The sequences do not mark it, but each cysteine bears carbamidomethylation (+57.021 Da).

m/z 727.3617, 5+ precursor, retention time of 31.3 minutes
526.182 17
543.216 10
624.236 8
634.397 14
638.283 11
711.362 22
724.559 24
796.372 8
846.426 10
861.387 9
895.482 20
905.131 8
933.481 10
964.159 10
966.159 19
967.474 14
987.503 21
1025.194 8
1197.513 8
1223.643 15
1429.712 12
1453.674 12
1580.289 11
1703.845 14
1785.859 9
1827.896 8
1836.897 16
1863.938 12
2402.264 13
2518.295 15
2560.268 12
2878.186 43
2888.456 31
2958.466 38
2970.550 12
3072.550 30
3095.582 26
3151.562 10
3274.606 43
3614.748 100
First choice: QTEDSLANEQDHLASKEEELKDVQNM[Oxidation]NFLLK
Confidence in the match: fairly confident
Modifications: oxidation on M26 | Monoisotopic mass: 3631.7312 Da | Mass error: +11.3 ppm | Share of listed intensity explained: 28% | Bond coverage: 8 of 30 | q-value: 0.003 | Protein: Kinectin (Ktn1, Q61595) | Taxon: Mus musculus | Precursor neutral mass: 3631.772 Da | Stretches of unproven order: Q1-E3, L6-A7, N8-D11, H12-K16, E17-Q24, N25-M26, N27-K31
Fragment matches:
526.182 17 none
543.216 10 b5-H2O
624.236 8 none
634.397 14 y5
638.283 11 none
711.362 22 none
724.559 24 none
796.372 8 none
846.426 10 none
861.387 9 none
895.482 20 y7
905.131 8 none
933.481 10 y15++
964.159 10 none
966.159 19 none
967.474 14 none
987.503 21 none
1025.194 8 none
1197.513 8 none
1223.643 15 none
1429.712 12 none
1453.674 12 none
1580.289 11 y27++
1703.845 14 none
1785.859 9 none
1827.896 8 none
1836.897 16 none
1863.938 12 none
2402.264 13 y20
2518.295 15 none
2560.268 12 none
2878.186 43 none
2888.456 31 y24
2958.466 38 none
2970.550 12 none
3072.550 30 y26
3095.582 26 y27-CH4SO
3151.562 10 none
3274.606 43 y28
3614.748 100 none

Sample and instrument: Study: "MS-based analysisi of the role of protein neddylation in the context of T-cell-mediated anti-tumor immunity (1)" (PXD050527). Organism of origin: Mus musculus. Sample conditions: extract: SDS-PAGE lane, in-gel tryptic digest. Protein digestion was performed with trypsin. These spectra were measured on timsTOF Pro.